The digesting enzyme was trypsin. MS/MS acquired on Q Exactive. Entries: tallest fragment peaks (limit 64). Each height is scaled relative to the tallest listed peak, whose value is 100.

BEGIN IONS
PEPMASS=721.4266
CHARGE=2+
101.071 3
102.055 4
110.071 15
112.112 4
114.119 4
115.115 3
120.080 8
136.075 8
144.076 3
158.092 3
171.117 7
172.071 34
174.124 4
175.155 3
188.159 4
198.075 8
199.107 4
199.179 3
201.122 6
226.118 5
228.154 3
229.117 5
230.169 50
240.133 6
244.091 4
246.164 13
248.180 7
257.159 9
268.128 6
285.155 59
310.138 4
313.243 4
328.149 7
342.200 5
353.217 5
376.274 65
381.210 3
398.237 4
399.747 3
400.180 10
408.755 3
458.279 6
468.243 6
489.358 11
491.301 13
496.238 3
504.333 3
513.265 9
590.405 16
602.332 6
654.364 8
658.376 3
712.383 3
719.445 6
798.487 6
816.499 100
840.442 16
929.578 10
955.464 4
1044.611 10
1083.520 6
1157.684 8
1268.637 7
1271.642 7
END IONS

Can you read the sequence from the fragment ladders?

The neutral mass calculated from the precursor m/z 721.4266 and charge 2+ is 1440.839 Da.

Take water plus a proton (19.018) as the start and read the y series from the C-terminus:
y1 376.274: +357.256 = K(+229.16)
y2 489.358: +113.084 = L/I
y3 590.405: +101.047 = T
y4 719.445: +129.040 = E
y5 816.499: +97.054 = P
y6 929.578: +113.079 = L/I
y7 1044.611: +115.033 = D
y8 1157.684: +113.073 = L/I
Whole peptide (MH+) minus the last y ion: 284.16 = maybe Q + R; order not shown

b series from the N-terminal end, starting value H+ (1.007):
b2 172.071: +171.064 = maybe G + N; order not shown
b3 285.155: +113.084 = L/I
b4 398.237: +113.082 = L/I
b5 513.265: +115.028 = D

Result: [gap 171.064]LLDLPETLK[+229.1629], incomplete where a mass is shown. L stands for leucine or isoleucine, which have the same mass.

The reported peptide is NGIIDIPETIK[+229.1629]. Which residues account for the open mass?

- NG: calculated 171.064, observed 171.064
The whole peptide comes to 1440.839 Da, against 1440.839 measured.

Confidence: secure
Matched peaks: 102.055 is E immonium; 144.076 is a2; 172.071 is b2; 201.122 is int. ID-CO; 229.117 is int. ID; 230.169 is tag ion; 257.159 is a3; 268.128 is b3-NH3; 285.155 is b3; 310.138 is int. PET-H2O; 328.149 is int. PET; 342.200 is int. IID; 376.274 is y1; 381.210 is b4-NH3; 398.237 is b4; 399.747 is y5-H2O 2+; 408.755 is y5 2+; 489.358 is y2; 496.238 is b5-NH3; 513.265 is b5; 590.405 is y3; 719.445 is y4; 798.487 is y5-H2O; 816.499 is y5; 929.578 is y6; 1044.611 is y7; 1157.684 is y8